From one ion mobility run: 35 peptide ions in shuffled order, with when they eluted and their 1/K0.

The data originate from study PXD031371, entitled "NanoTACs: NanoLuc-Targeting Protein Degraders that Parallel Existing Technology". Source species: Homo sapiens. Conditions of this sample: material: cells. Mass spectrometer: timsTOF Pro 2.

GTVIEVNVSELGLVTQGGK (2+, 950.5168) RT 96.8 min; 1/K0 = 1.128
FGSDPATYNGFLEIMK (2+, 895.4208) RT 100.5 min; 1/K0 = 1.091
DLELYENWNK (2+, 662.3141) RT 83.2 min; 1/K0 = 0.927
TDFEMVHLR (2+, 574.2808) RT 63.5 min; 1/K0 = 0.895
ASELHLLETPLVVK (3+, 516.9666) RT 86.5 min; 1/K0 = 0.801
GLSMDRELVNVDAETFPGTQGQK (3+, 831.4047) RT 86.4 min; 1/K0 = 1.039
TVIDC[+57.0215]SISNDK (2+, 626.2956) RT 46.2 min; 1/K0 = 0.907
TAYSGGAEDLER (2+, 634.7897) RT 43.4 min; 1/K0 = 0.896
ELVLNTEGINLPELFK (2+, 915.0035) RT 108.7 min; 1/K0 = 1.116
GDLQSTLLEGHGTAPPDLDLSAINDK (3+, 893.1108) RT 94.7 min; 1/K0 = 0.973
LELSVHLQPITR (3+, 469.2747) RT 76.7 min; 1/K0 = 0.836
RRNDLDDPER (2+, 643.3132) RT 11.6 min; 1/K0 = 0.899
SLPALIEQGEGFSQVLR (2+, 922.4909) RT 101.7 min; 1/K0 = 1.092
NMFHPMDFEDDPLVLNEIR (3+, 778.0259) RT 103.5 min; 1/K0 = 0.900
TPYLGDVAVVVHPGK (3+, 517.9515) RT 75.1 min; 1/K0 = 0.821
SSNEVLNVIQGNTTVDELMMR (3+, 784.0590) RT 104.1 min; 1/K0 = 0.911
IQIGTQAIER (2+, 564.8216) RT 55.7 min; 1/K0 = 0.876
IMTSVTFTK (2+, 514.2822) RT 57.2 min; 1/K0 = 0.827
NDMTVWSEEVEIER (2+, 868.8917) RT 88.7 min; 1/K0 = 1.048
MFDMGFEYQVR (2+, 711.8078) RT 91.3 min; 1/K0 = 0.970
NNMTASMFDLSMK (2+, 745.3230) RT 88.9 min; 1/K0 = 0.986
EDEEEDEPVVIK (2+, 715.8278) RT 54.4 min; 1/K0 = 0.967
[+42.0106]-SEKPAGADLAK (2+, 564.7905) RT 40.7 min; 1/K0 = 0.919
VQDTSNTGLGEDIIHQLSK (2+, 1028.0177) RT 85.3 min; 1/K0 = 1.154
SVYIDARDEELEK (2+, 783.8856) RT 54.5 min; 1/K0 = 1.060
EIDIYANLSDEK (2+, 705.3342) RT 75.7 min; 1/K0 = 0.969
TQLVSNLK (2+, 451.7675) RT 41.5 min; 1/K0 = 0.801
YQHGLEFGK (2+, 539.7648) RT 39.3 min; 1/K0 = 0.855
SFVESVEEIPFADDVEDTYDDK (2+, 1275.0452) RT 105.0 min; 1/K0 = 1.272
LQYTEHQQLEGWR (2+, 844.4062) RT 58.0 min; 1/K0 = 1.056
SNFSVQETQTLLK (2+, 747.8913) RT 74.7 min; 1/K0 = 1.016
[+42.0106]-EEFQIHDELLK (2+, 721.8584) RT 92.9 min; 1/K0 = 0.989
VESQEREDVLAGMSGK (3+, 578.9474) RT 51.5 min; 1/K0 = 0.799
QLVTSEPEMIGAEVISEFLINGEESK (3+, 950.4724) RT 118.1 min; 1/K0 = 1.124
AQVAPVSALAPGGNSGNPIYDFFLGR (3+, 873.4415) RT 112.2 min; 1/K0 = 0.960